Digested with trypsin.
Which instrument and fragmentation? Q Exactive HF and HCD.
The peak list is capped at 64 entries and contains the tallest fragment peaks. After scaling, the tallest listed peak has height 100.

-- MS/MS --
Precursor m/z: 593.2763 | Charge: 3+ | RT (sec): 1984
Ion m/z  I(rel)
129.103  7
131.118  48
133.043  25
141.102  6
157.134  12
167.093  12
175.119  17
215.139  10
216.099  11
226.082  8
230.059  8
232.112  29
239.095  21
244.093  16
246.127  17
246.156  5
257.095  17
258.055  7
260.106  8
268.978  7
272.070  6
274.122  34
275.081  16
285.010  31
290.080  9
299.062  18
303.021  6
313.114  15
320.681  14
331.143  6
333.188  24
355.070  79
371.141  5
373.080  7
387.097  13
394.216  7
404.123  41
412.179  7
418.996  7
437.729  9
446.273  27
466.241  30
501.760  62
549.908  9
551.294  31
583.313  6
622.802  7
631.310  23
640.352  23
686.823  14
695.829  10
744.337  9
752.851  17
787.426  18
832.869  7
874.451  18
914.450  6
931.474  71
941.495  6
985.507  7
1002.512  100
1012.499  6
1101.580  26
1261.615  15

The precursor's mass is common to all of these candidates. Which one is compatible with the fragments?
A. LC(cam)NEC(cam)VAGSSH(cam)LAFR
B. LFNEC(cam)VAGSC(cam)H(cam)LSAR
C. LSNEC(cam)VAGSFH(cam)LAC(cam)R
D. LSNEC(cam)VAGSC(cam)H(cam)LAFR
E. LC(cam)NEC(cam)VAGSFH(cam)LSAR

Pick E, LC(cam)NEC(cam)VAGSFH(cam)LSAR.

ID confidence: fairly high
Ions assigned:
  133.043 imm(C(cam))
  175.119 y1
  216.099 internal-AGS
  226.082 internal-NE-H2O
  232.112 internal-C(cam)V-CO
  244.093 internal-NE
  246.127 a2
  246.156 y2
  260.106 internal-C(cam)V
  272.070 internal-EC(cam)-H2O
  274.122 b2
  275.081 internal-C(cam)N
  290.080 internal-EC(cam)
  320.681 y5++
  331.143 internal-C(cam)VA
  333.188 y3
  371.141 b3-NH3
  394.216 y6++
  404.123 internal-C(cam)NE
  437.729 y7++
  446.273 y4
  466.241 y8++
  501.760 y9++
  551.294 y10++
  622.802 y11-NH3++
  631.310 y11++
  640.352 y5
  686.823 y12-H2O++
  695.829 y12++
  744.337 y13-NH3++
  752.851 y13++
  787.426 y6
  832.869 y14++
  874.451 y7
  914.450 y8-NH3
  931.474 y8
  1002.512 y9
  1101.580 y10
  1261.615 y11